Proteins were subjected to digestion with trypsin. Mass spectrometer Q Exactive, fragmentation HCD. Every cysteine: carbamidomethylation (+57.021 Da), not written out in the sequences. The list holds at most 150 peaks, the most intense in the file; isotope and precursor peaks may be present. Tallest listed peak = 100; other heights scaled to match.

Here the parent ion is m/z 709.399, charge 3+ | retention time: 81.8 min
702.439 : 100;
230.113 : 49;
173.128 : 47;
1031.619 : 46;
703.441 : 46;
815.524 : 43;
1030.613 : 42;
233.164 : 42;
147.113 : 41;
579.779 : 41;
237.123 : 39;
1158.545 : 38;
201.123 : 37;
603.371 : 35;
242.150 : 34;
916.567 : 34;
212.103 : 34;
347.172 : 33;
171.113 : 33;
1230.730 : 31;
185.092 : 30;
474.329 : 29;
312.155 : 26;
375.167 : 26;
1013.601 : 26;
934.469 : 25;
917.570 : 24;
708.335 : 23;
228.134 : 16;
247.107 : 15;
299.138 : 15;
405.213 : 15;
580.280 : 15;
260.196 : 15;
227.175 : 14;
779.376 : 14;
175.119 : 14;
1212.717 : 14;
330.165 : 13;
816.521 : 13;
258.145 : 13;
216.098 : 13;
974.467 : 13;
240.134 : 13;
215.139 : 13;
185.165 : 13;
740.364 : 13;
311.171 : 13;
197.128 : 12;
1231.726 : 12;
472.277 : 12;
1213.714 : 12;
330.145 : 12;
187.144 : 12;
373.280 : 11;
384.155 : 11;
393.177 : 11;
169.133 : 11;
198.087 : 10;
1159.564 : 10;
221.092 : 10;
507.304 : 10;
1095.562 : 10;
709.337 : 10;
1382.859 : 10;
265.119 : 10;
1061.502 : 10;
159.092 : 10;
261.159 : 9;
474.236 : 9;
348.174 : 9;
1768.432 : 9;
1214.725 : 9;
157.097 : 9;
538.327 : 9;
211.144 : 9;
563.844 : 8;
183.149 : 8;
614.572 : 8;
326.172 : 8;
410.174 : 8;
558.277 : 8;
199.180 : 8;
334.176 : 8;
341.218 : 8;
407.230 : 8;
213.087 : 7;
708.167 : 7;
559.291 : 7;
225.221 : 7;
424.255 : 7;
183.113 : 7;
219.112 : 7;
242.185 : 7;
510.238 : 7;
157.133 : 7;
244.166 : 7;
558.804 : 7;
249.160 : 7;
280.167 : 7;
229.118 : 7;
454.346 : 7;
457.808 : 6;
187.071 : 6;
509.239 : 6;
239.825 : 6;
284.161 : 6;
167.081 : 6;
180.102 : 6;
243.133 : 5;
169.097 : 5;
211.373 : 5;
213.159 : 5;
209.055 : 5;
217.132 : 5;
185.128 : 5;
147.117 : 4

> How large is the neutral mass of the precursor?
The calculation (m/z − 1.00728) × 3 returns 2125.175 Da.

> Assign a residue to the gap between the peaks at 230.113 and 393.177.
The gap comes to 163.064. The residue that fits is tyrosine (Y), residue mass 163.063.

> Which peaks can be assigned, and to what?
147.11  y1
187.14  y3^2+
212.10  b3-18
230.11  b3
240.13  internal AVS-18
242.15  internal GIA
242.19  y2-18
258.15  internal AVS
260.20  y2
312.16  internal VET-18
330.17  internal VET
334.18  internal YGI
341.22  internal GIAV
373.28  y3
375.17  b4-18
384.16  internal YYG
393.18  b4
405.21  internal YGIA
474.33  y4
563.84  y10-17^2+
603.37  y5
702.44  y6
703.44  y6 isotope
779.38  b8-18
815.52  y7
816.52  y7 isotope
916.57  y8
917.57  y8 isotope
1030.61  y9
1031.62  y9 isotope
1212.72  y11-18
1213.71  y11-18 isotope
1214.73  y11-18 2nd isotope
1230.73  y11
1231.73  y11 isotope

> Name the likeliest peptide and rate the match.
GATYYGIAVSINTIVETLLK - very high, 99%

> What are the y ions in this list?
y1, y2, y3, y4, y5, y6, y7, y8, y9 and y11.

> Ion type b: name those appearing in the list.
b3 and b4.

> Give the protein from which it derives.
L-lactate dehydrogenase (ldh, A3DCA4, Acetivibrio thermocellus), residues 232 to 251.

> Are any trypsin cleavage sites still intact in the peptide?
It has none.